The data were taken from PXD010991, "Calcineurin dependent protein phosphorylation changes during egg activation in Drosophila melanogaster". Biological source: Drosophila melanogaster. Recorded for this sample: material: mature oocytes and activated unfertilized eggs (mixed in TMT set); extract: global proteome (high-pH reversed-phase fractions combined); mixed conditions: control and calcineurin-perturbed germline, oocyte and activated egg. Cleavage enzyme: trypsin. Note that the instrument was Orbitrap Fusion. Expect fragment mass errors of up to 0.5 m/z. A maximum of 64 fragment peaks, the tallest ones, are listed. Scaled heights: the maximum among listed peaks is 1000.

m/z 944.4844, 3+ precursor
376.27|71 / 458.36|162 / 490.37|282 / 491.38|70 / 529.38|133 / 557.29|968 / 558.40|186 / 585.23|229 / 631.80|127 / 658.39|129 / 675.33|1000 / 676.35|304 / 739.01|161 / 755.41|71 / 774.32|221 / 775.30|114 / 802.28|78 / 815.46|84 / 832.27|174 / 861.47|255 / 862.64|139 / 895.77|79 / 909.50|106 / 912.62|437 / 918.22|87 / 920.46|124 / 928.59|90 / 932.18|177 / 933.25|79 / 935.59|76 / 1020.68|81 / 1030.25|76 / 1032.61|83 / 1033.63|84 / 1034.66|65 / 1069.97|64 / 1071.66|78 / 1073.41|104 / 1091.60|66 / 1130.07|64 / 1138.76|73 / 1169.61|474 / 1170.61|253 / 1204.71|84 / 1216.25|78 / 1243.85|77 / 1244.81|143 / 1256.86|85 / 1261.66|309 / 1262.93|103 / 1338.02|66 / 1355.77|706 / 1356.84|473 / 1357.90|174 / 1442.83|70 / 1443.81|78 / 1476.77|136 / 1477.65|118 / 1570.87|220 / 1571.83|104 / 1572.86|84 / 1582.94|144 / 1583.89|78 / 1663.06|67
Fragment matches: y1 +K(+229.16) = 376.27; y2 +N = 490.37; y4 +GQ = 675.33; y6 +SV = 861.47; y8 +GN = 1032.61; y10 +GN(+0.98) = 1204.71; y11 +G = 1261.66; y11++ = 631.80; y13 +SQ = 1476.77; y13++ = 739.01; y15++ +SV = 832.27; y24++ = 1244.81; b2 +(+229.16)-NN = 458.36; b3 +V = 557.29; b5 +PT = 755.41; b10 = 1169.61; b12 +SV = 1355.77; b13 +S = 1442.83; b14 +Q = 1570.87; y4-NH3 = 658.39; b20-H2O++ = 1020.68; b21-H2O++ = 1069.97; a3 = 529.38; y2 13C = 491.38; b3 13C = 558.40; y4 13C = 676.35; y6 13C = 862.64; b10 13C = 1170.61; b12 13C = 1356.84; b13 13C = 1443.81; y13 13C = 1477.65; b14 13C = 1571.83
Rank 1: (+229.16)-NNVPTGGSNVSVSQGGN(+0.98)GNSVGQNK(+229.16) (0.70); alternatively (+229.16)-NNVPTGGSNVSVSQGGNGN(+0.98)SVGQNK(+229.16) (0.20)
From protein: Ataxin-2 homolog (Atx2, Q8SWR8) | Residues: 419-443 | Taxon: Drosophila melanogaster | Precursor neutral mass: 2830.431 Da